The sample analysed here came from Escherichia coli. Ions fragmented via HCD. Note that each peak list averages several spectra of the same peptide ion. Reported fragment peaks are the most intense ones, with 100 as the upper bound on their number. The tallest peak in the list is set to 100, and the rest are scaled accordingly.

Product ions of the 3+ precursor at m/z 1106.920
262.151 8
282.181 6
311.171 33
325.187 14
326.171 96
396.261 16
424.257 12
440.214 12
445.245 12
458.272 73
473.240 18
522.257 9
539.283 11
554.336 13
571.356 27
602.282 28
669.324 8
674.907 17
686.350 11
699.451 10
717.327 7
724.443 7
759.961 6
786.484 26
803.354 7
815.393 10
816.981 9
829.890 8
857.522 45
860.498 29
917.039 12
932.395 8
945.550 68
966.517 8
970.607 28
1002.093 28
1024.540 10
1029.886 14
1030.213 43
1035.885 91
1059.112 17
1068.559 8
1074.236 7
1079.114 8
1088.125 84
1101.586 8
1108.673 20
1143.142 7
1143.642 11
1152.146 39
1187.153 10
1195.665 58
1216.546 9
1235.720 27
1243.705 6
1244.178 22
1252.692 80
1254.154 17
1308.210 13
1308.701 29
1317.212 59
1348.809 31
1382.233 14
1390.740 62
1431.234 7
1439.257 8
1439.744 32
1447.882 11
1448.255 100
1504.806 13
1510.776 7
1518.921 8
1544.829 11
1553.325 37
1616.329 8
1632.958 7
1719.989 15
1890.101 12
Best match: VNPIDFENSEGNLGLSNAVLQHLASKLPVSR
Reliability: very high, 99%
Modifications: none
Chemical formula: C145H236N42O47
Calculated mass: 3317.7368 Da
Explained intensity: 83%
Backbone bonds with an ion: 26 of 30
From protein: Adenylosuccinate lyase (purB, P0AB89)
Residues: 302-332
Species: Escherichia coli
What each peak is:
  262.151 y2
  311.171 b3
  325.187 int(NPI)
  326.171 int(PID)
  396.261 a4
  424.257 b4
  440.214 int(NPID)
  458.272 y4
  473.240 int(PIDF)
  522.257 b5-NH3
  539.283 b5
  554.336 y10^2
  571.356 y5
  602.282 int(PIDFE)
  669.324 b6-NH3
  674.907 y12^2
  686.350 b6
  699.451 y6
  724.443 y13^2
  759.961 y14^2
  786.484 y7
  815.393 b7
  816.981 y15^2
  857.522 y8
  860.498 y16^2
  917.039 y17^2
  945.550 y18^2
  970.607 y9
  1002.093 y19^2
  1035.885 y29^3
  1059.112 y20^2
  1079.114 y21-NH3^2
  1143.142 y22-H2O^2
  1143.642 y22-NH3^2
  1152.146 y22^2
  1187.153 y23-NH3^2
  1195.665 y23^2
  1235.720 y11
  1244.178 y24-NH3^2
  1252.692 y24^2
  1308.210 y25-H2O^2
  1308.701 y25-NH3^2
  1317.212 y25^2
  1348.809 y12
  1382.233 y26-NH3^2
  1390.740 y26^2
  1431.234 b27^2
  1439.257 y27-H2O^2
  1439.744 y27-NH3^2
  1447.882 y13
  1448.255 y27^2
  1504.806 y28^2
  1518.921 y14
  1553.325 y29^2
  1632.958 y15
  1719.989 y16
  1890.101 y18